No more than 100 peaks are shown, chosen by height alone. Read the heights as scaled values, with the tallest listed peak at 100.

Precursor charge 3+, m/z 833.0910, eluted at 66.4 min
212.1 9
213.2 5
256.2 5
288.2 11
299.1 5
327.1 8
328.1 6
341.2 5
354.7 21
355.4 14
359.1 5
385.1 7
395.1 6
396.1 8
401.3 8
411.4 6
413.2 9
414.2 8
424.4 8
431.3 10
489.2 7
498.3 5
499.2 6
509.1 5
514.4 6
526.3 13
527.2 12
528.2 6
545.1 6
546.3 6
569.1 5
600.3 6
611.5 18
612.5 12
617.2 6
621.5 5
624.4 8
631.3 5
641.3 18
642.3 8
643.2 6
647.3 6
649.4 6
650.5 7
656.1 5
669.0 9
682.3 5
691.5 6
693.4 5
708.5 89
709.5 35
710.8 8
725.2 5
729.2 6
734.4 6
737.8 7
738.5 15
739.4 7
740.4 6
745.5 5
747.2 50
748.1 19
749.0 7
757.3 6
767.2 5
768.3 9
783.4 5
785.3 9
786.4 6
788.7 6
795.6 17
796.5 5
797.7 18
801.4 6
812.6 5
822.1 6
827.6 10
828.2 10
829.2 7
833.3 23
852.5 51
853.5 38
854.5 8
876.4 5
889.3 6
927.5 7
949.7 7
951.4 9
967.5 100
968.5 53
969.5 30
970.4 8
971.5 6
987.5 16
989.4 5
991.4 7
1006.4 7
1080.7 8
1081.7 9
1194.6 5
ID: WSATVEETTPGGSNIDGSPPLLIR (confident, 99%)
Monoisotopic mass: 2496.2496 Da
Mass error: +0.6 ppm
Intensity explained: 44%
Bond coverage: 13 of 23
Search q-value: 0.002
Observed mass: 2496.251 Da
Cleavage: one end was not made by the enzyme
Order not fixed by the main ion series: W1-T8, P10-G12, I23-R24
Assigned peaks:
* 288.2 = y(2)+
* 327.1 = b(3)-H2O+
* 354.7 = y(6)++
* 401.3 = y(3)+
* 514.4 = y(4)+
* 611.5 = y(5)+
* 641.3 = y(12)++
* 691.5 = y(6)-NH3+
* 708.5 = y(6)+
* 747.2 = y(15)++
* 785.3 = b(7)-H2O+
* 795.6 = y(7)+
* 796.5 = y(7)+ isotope
* 797.7 = y(16)++
* 852.5 = y(8)+
* 967.5 = y(9)+
* 968.5 = y(9)+ isotope
* 987.5 = b(9)-H2O+
* 1080.7 = y(10)+
* 1194.6 = y(11)+

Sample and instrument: The biological material was derived from Arabidopsis thaliana. Recorded for this sample: genotype: DCS6 overexpression (YFP tag); treatment: immunoprecipitation bait DCS6 (YFP tag). Enzyme used for proteolysis: trypsin. Instrument used: Orbitrap Fusion. Fragmentation used: HCD. Low-resolution MS/MS; allow 0.5 m/z on fragment masses.